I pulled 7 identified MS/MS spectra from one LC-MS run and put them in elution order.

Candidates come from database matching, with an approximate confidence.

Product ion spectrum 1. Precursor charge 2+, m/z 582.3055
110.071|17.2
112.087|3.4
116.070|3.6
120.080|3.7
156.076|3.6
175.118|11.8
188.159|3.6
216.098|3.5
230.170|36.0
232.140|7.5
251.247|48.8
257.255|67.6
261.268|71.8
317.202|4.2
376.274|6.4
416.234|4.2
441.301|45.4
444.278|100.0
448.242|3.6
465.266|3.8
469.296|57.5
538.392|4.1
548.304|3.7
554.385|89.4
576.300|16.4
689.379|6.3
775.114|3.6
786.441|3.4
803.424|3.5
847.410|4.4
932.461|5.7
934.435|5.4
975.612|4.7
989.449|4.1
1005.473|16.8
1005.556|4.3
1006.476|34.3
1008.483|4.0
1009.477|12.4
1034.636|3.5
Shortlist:
- [+229.1629]-SMQLNEGR | 0.90
Elemental formula: C44[13C]4H83N14[15N]O16S
Observed mass: 1162.596 Da
Fragment matches:
110.071|17.2 (n/a)
112.087|3.4 (imm R-NH3)
116.070|3.6 (n/a)
120.080|3.7 (n/a)
156.076|3.6 (n/a)
175.118|11.8 (y1)
188.159|3.6 (n/a)
216.098|3.5 (n/a)
230.170|36.0 (whole tag)
232.140|7.5 (y2)
251.247|48.8 (n/a)
257.255|67.6 (n/a)
261.268|71.8 (n/a)
317.202|4.2 (b1)
376.274|6.4 (n/a)
416.234|4.2 (n/a)
441.301|45.4 (n/a)
444.278|100.0 (n/a)
448.242|3.6 (b2)
465.266|3.8 (n/a)
469.296|57.5 (n/a)
538.392|4.1 (n/a)
548.304|3.7 (a3)
554.385|89.4 (n/a)
576.300|16.4 (b3)
689.379|6.3 (b4)
775.114|3.6 (n/a)
786.441|3.4 (n/a)
803.424|3.5 (b5)
847.410|4.4 (y7)
932.461|5.7 (b6)
934.435|5.4 (n/a)
975.612|4.7 (n/a)
989.449|4.1 (n/a)
1005.473|16.8 (n/a)
1005.556|4.3 (n/a)
1006.476|34.3 (n/a)
1008.483|4.0 (n/a)
1009.477|12.4 (n/a)
1034.636|3.5 (n/a)

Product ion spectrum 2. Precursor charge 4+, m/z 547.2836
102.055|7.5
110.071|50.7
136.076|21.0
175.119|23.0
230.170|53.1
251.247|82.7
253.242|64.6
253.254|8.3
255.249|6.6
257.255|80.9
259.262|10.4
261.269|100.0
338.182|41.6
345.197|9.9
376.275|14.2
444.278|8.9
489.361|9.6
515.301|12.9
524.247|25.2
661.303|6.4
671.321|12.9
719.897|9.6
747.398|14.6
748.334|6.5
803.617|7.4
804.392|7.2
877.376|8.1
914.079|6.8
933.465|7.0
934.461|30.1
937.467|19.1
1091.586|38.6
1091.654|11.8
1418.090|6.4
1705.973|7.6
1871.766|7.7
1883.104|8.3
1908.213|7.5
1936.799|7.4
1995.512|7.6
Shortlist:
- [+229.1629]-K[+229.1629]LETYSEESHADYR | 0.90
Elemental formula: C90[13C]8H150N22[15N]2O32
Observed mass: 2185.105 Da
Fragment matches:
102.055|7.5 (imm E)
110.071|50.7 (imm H)
136.076|21.0 (imm Y)
175.119|23.0 (y1)
230.170|53.1 (whole tag)
251.247|82.7 (n/a)
253.242|64.6 (n/a)
253.254|8.3 (n/a)
255.249|6.6 (n/a)
257.255|80.9 (n/a)
259.262|10.4 (n/a)
261.269|100.0 (n/a)
338.182|41.6 (y2)
345.197|9.9 (n/a)
376.275|14.2 (n/a)
444.278|8.9 (n/a)
489.361|9.6 (n/a)
515.301|12.9 (n/a)
524.247|25.2 (y4)
661.303|6.4 (y5)
671.321|12.9 (n/a)
719.897|9.6 (b8++)
747.398|14.6 (n/a)
748.334|6.5 (y6)
803.617|7.4 (n/a)
804.392|7.2 (n/a)
877.376|8.1 (y7)
914.079|6.8 (n/a)
933.465|7.0 (n/a)
934.461|30.1 (n/a)
937.467|19.1 (n/a)
1091.586|38.6 (n/a)
1091.654|11.8 (n/a)
1418.090|6.4 (n/a)
1705.973|7.6 (n/a)
1871.766|7.7 (n/a)
1883.104|8.3 (n/a)
1908.213|7.5 (n/a)
1936.799|7.4 (n/a)
1995.512|7.6 (n/a)

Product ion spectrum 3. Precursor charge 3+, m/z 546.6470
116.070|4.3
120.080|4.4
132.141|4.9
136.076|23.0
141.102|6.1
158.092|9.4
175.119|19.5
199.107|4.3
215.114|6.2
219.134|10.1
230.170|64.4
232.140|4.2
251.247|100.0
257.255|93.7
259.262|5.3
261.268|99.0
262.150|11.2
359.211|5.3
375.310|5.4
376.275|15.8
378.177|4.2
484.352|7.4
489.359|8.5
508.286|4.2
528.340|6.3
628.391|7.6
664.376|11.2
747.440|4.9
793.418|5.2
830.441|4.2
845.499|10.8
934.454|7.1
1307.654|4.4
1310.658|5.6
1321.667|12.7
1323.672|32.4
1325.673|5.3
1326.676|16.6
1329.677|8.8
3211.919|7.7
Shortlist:
- [+229.1629]-EK[+229.1629]EEGVLYGR | 0.99
Elemental formula: C67[13C]8H122N16[15N]2O22
Observed mass: 1636.919 Da
Fragment matches:
116.070|4.3 (n/a)
120.080|4.4 (n/a)
132.141|4.9 (n/a)
136.076|23.0 (imm Y)
141.102|6.1 (n/a)
158.092|9.4 (y1-NH3)
175.119|19.5 (y1)
199.107|4.3 (n/a)
215.114|6.2 (y2-NH3)
219.134|10.1 (n/a)
230.170|64.4 (whole tag)
232.140|4.2 (y2)
251.247|100.0 (n/a)
257.255|93.7 (n/a)
259.262|5.3 (n/a)
261.268|99.0 (n/a)
262.150|11.2 (n/a)
359.211|5.3 (b1)
375.310|5.4 (n/a)
376.275|15.8 (n/a)
378.177|4.2 (y3-NH3)
484.352|7.4 (n/a)
489.359|8.5 (n/a)
508.286|4.2 (y4)
528.340|6.3 (n/a)
628.391|7.6 (n/a)
664.376|11.2 (y6)
747.440|4.9 (n/a)
793.418|5.2 (y7)
830.441|4.2 (n/a)
845.499|10.8 (n/a)
934.454|7.1 (n/a)
1307.654|4.4 (n/a)
1310.658|5.6 (n/a)
1321.667|12.7 (n/a)
1323.672|32.4 (n/a)
1325.673|5.3 (n/a)
1326.676|16.6 (n/a)
1329.677|8.8 (n/a)
3211.919|7.7 (n/a)

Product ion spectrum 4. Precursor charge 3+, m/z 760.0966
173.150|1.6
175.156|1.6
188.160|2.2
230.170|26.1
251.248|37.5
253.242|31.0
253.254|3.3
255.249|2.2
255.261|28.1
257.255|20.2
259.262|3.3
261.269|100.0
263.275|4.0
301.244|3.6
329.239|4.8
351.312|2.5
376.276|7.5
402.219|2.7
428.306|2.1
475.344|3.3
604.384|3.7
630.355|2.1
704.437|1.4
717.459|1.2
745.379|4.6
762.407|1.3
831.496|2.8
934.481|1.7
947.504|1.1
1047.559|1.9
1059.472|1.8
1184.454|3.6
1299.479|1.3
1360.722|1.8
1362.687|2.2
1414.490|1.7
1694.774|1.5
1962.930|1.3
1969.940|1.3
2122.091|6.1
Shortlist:
- [+229.1629]-VVSDDK[+229.1629]ESENIEVK[+229.1629] | 0.90
Elemental formula: C90[13C]12H171N20[15N]3O34
Observed mass: 2277.268 Da
Fragment matches:
173.150|1.6 (n/a)
175.156|1.6 (n/a)
188.160|2.2 (n/a)
230.170|26.1 (whole tag)
251.248|37.5 (n/a)
253.242|31.0 (n/a)
253.254|3.3 (n/a)
255.249|2.2 (n/a)
255.261|28.1 (n/a)
257.255|20.2 (n/a)
259.262|3.3 (n/a)
261.269|100.0 (n/a)
263.275|4.0 (n/a)
301.244|3.6 (a1)
329.239|4.8 (b1)
351.312|2.5 (n/a)
376.276|7.5 (y1)
402.219|2.7 (n/a)
428.306|2.1 (b2)
475.344|3.3 (y2)
604.384|3.7 (y3)
630.355|2.1 (b4)
704.437|1.4 (n/a)
717.459|1.2 (y4)
745.379|4.6 (b5)
762.407|1.3 (n/a)
831.496|2.8 (n/a)
934.481|1.7 (n/a)
947.504|1.1 (n/a)
1047.559|1.9 (n/a)
1059.472|1.8 (n/a)
1184.454|3.6 (n/a)
1299.479|1.3 (n/a)
1360.722|1.8 (n/a)
1362.687|2.2 (n/a)
1414.490|1.7 (n/a)
1694.774|1.5 (n/a)
1962.930|1.3 (n/a)
1969.940|1.3 (n/a)
2122.091|6.1 (n/a)

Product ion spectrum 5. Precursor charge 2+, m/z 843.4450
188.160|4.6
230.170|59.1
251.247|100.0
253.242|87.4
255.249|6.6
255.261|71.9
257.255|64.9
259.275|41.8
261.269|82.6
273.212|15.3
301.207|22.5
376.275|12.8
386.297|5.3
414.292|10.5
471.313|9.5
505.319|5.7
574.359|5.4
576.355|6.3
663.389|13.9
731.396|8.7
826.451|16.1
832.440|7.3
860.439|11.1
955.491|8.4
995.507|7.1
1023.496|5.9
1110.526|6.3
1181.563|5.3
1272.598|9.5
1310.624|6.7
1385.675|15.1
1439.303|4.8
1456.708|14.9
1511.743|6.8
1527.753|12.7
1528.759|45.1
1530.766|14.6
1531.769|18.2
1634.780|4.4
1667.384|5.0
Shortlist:
- [+229.1629]-ALGMEEYSAEK[+229.1629] | 0.99
Elemental formula: C68[13C]8H122N14[15N]2O24S
Observed mass: 1684.875 Da
Fragment matches:
188.160|4.6 (n/a)
230.170|59.1 (whole tag)
251.247|100.0 (n/a)
253.242|87.4 (n/a)
255.249|6.6 (n/a)
255.261|71.9 (n/a)
257.255|64.9 (n/a)
259.275|41.8 (n/a)
261.269|82.6 (n/a)
273.212|15.3 (a1)
301.207|22.5 (b1)
376.275|12.8 (y1)
386.297|5.3 (a2)
414.292|10.5 (b2)
471.313|9.5 (b3)
505.319|5.7 (y2)
574.359|5.4 (n/a)
576.355|6.3 (y3)
663.389|13.9 (y4)
731.396|8.7 (b5)
826.451|16.1 (y5)
832.440|7.3 (a6)
860.439|11.1 (b6)
955.491|8.4 (y6)
995.507|7.1 (a7)
1023.496|5.9 (b7)
1110.526|6.3 (b8)
1181.563|5.3 (b9)
1272.598|9.5 (y9)
1310.624|6.7 (b10)
1385.675|15.1 (y10)
1439.303|4.8 (n/a)
1456.708|14.9 (n/a)
1511.743|6.8 (n/a)
1527.753|12.7 (n/a)
1528.759|45.1 (n/a)
1530.766|14.6 (n/a)
1531.769|18.2 (n/a)
1634.780|4.4 (n/a)
1667.384|5.0 (n/a)

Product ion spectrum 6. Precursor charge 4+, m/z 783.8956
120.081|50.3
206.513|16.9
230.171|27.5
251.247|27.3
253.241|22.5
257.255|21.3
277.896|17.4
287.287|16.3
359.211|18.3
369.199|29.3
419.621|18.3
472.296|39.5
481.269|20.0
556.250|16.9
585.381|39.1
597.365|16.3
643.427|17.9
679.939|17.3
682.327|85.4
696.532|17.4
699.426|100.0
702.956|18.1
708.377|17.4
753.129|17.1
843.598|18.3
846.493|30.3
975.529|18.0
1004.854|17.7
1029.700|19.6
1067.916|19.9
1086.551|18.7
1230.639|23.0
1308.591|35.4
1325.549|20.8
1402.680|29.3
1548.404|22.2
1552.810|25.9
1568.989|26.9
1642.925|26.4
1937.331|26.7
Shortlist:
- [+229.1629]-EIINFEEAENVNVGDLQAHVPTDHGR | 0.90
Elemental formula: C132[13C]4H211N38[15N]O46
Observed mass: 3131.553 Da
Fragment matches:
120.081|50.3 (imm F)
206.513|16.9 (n/a)
230.171|27.5 (whole tag)
251.247|27.3 (n/a)
253.241|22.5 (n/a)
257.255|21.3 (n/a)
277.896|17.4 (n/a)
287.287|16.3 (n/a)
359.211|18.3 (b1)
369.199|29.3 (y3)
419.621|18.3 (n/a)
472.296|39.5 (b2)
481.269|20.0 (n/a)
556.250|16.9 (n/a)
585.381|39.1 (b3)
597.365|16.3 (n/a)
643.427|17.9 (n/a)
679.939|17.3 (n/a)
682.327|85.4 (y6)
696.532|17.4 (n/a)
699.426|100.0 (b4)
702.956|18.1 (n/a)
708.377|17.4 (n/a)
753.129|17.1 (n/a)
843.598|18.3 (n/a)
846.493|30.3 (b5)
975.529|18.0 (b6)
1004.854|17.7 (n/a)
1029.700|19.6 (n/a)
1067.916|19.9 (n/a)
1086.551|18.7 (n/a)
1230.639|23.0 (y11)
1308.591|35.4 (n/a)
1325.549|20.8 (n/a)
1402.680|29.3 (y13)
1548.404|22.2 (n/a)
1552.810|25.9 (n/a)
1568.989|26.9 (n/a)
1642.925|26.4 (n/a)
1937.331|26.7 (n/a)

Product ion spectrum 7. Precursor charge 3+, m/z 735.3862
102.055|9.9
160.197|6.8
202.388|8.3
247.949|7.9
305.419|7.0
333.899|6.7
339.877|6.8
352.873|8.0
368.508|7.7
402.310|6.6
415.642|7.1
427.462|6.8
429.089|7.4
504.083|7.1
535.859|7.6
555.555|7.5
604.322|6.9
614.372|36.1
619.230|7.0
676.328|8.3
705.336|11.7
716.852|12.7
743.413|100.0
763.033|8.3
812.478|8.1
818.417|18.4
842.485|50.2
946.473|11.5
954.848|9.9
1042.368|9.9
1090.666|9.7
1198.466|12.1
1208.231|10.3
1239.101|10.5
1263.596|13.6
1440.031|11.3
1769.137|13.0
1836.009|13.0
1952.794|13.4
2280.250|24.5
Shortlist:
- [+229.1629]-GLVDEVVTSEQIMEAAQR | 0.90
Elemental formula: C90[13C]4H159N24[15N]O33S
Observed mass: 2203.137 Da
Fragment matches:
102.055|9.9 (imm E)
160.197|6.8 (n/a)
202.388|8.3 (n/a)
247.949|7.9 (n/a)
305.419|7.0 (n/a)
333.899|6.7 (n/a)
339.877|6.8 (n/a)
352.873|8.0 (n/a)
368.508|7.7 (n/a)
402.310|6.6 (n/a)
415.642|7.1 (n/a)
427.462|6.8 (n/a)
429.089|7.4 (n/a)
504.083|7.1 (n/a)
535.859|7.6 (n/a)
555.555|7.5 (n/a)
604.322|6.9 (n/a)
614.372|36.1 (b4)
619.230|7.0 (n/a)
676.328|8.3 (n/a)
705.336|11.7 (y6)
716.852|12.7 (n/a)
743.413|100.0 (b5)
763.033|8.3 (n/a)
812.478|8.1 (n/a)
818.417|18.4 (y7)
842.485|50.2 (b6)
946.473|11.5 (y8)
954.848|9.9 (n/a)
1042.368|9.9 (n/a)
1090.666|9.7 (n/a)
1198.466|12.1 (n/a)
1208.231|10.3 (n/a)
1239.101|10.5 (n/a)
1263.596|13.6 (y11)
1440.031|11.3 (n/a)
1769.137|13.0 (n/a)
1836.009|13.0 (n/a)
1952.794|13.4 (n/a)
2280.250|24.5 (n/a)

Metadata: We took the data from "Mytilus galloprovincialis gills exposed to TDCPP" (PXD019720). The sample was taken from Mytilus galloprovincialis. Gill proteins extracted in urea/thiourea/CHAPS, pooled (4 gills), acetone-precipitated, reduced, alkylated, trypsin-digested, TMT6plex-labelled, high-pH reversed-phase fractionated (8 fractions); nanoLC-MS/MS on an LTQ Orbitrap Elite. Conditions of this sample: run type: fraction series; material: gills; mixed conditions: control, solvent control (acetone) and TDCPP 10 µg/L at 7 and 28 days; extract: high pH reversed-phase peptide fraction; fraction: fraction 3. Protease used: trypsin. Mass spectrometer: LTQ Orbitrap Elite.